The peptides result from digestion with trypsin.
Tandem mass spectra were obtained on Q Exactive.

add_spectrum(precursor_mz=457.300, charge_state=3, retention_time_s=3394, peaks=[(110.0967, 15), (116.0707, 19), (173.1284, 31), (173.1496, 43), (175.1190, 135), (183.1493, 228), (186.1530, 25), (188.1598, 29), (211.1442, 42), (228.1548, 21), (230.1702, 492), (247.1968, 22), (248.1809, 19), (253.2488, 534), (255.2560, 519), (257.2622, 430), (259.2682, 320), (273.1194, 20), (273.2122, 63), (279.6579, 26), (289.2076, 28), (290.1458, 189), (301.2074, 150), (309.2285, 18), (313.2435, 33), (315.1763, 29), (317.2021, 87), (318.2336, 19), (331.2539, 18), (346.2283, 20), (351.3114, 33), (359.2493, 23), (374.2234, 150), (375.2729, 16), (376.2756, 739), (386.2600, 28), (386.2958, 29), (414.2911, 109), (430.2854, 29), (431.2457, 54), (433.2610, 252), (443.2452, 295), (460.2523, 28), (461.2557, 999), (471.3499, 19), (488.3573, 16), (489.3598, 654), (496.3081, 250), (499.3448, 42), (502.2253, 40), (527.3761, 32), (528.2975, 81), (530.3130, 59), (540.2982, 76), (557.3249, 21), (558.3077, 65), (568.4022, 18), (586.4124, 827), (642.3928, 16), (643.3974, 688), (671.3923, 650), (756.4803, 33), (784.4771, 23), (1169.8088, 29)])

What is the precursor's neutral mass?
Result 1368.878 Da; calc: (m/z − 1.00728) × 3.

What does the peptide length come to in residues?
Peptide length = 9 residues.

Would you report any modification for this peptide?
Yes. To report: a TMT 6/10/11-plex tag on the N-terminus and a TMT 6/10/11-plex tag on K9.

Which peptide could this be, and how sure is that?
[+229.1629]-SGSPLIPLK[+229.1629] [99%]

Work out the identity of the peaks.
y1 +K[+229.1629] = 376.28, y2 +L = 489.36, y3 +P = 586.41, b1 +[+229.1629]-S = 317.20, b2 +G = 374.22, b3 +S = 461.26, b4 +P = 558.31, b5 +L = 671.39, b6 +I = 784.48, y1-NH3 = 359.25, y2-H2O = 471.35, y3-H2O = 568.40, b3-H2O = 443.25, b4-H2O = 540.30, a1 = 289.21, a2 = 346.23, a3 = 433.26, a4 = 530.31, a5 = 643.40, a6 = 756.48, int(PL-CO) = 183.15, int(PL) = 211.14, tag ion = 230.17

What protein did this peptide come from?
UspA domain-containing protein (KIW84_076603, A0A9D5A1D2, Pisum sativum), residues 81 to 89.

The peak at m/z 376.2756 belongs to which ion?
The ion at m/z 376.2756 is y1, corresponding to the last residue (K), charge 1+.